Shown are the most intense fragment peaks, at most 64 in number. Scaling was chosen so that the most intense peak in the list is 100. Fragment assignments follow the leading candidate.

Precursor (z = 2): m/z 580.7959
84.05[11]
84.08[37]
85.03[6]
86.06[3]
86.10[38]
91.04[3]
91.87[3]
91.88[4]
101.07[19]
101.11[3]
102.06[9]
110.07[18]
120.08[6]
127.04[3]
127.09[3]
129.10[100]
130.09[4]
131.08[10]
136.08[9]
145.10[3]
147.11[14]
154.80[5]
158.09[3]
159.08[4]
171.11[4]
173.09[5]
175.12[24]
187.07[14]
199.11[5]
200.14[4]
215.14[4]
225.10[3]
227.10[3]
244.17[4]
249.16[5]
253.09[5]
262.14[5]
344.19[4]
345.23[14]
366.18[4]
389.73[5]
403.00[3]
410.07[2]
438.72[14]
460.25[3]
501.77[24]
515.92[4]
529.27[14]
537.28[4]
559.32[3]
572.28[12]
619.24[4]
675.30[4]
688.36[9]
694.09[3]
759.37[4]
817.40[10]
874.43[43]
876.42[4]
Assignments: 175.12 (y1), 345.23 (y3), 460.25 (y4), 559.32 (y5), 688.36 (y6), 817.40 (y7), 874.43 (y8), 501.77 (y9^2), 537.28 (y10^2), 159.08 (b2), 344.19 (b4), 158.09 (y1-17), 131.08 (a2), 572.28 (prec-17^2), 84.05 (immonium E-18), 84.08 (immonium K-17), 101.11 (immonium K), 102.06 (immonium E)
Proposed sequence: SAKGEEVDVAR
Match probability: 90%
Runners-up: -
Molecular formula: C47H81N15O19
Monoisotopic mass: 1159.5833 Da
Error: -5.2 ppm
Bonds covered: 9 of 10
From protein: N(G),N(G)-dimethylarginine dimethylaminohydrolase 1 (DDAH1, O94760)
Taxon: Homo sapiens

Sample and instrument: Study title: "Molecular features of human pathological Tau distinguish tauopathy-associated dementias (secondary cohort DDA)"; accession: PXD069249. The sample is from Homo sapiens. Pathological Tau was isolated from post-mortem brain tissue of people with different tauopathies to find disease-specific molecular features. This subset compares progressive supranuclear palsy, corticobasal degeneration and Pick's disease in one brain region (Brodmann area 39). Sample details: material: brain tissue, Brodmann area 39; extract: sarkosyl-insoluble fraction; clinical group: progressive supranuclear palsy. Proteins were proteolysed with trypsin. Precursors were fragmented using HCD; instrument: Q Exactive HF.